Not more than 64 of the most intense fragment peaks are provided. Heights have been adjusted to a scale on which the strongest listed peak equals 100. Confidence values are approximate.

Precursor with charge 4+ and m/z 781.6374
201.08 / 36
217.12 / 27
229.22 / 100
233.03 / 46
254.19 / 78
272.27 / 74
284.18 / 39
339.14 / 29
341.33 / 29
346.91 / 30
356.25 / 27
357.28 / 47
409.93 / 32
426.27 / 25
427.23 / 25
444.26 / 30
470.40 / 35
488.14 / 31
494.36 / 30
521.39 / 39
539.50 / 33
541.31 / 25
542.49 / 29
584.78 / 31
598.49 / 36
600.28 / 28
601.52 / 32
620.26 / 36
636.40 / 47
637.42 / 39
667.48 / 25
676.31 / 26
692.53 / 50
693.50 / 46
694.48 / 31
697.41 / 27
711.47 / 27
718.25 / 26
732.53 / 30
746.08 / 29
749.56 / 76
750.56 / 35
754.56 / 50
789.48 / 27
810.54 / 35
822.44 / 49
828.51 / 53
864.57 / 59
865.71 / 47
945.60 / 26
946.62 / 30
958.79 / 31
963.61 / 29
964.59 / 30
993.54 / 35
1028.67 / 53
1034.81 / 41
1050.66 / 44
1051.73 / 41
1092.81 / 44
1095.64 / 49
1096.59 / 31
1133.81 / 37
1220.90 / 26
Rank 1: ISALSEAGVIYVM(+15.99)THDSIGLGEDGPTHQPI
Conf.: high, 90%
Also possible: n/a
Molecular formula: C136H215N35O47S
Calculated mass: 3122.5230 Da
Error: -0.8 ppm
Share of listed intensity explained: 33%
Cleavages seen: 13 of 29
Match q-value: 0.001
Specificity: one end was not made by the enzyme
Order not fixed by the main ion series: I1-A3, L4-E6, A7-V9, I10-S17, G19-L20, P25-T26, P29-I30
Marked peaks:
mz,ion
229.22,y2
272.27,b3
346.91,y6^2+
357.28,y3
494.36,y4
601.52,b6
667.48,y13^2+
692.53,y6
711.47,b8-H2O
732.53,y7-NH3
749.56,y7
750.56,y7 iso1
810.54,b9-H2O
828.51,b9
864.57,y8
993.54,y9
1050.66,y10
1220.90,y12

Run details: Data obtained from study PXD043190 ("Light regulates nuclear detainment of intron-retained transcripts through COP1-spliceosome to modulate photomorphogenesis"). Sample source (organism): Arabidopsis thaliana. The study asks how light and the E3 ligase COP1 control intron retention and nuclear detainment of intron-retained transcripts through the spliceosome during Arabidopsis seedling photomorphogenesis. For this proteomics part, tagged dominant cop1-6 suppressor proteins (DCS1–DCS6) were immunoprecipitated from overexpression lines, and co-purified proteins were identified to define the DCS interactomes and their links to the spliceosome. Sample conditions: genotype: DCS4 overexpression (Flag tag); treatment: immunoprecipitation bait DCS4 (Flag tag). Protease: trypsin. Spectra were recorded on Orbitrap Fusion using HCD fragmentation. Fragment masses are of low resolution, good to about 0.5 m/z.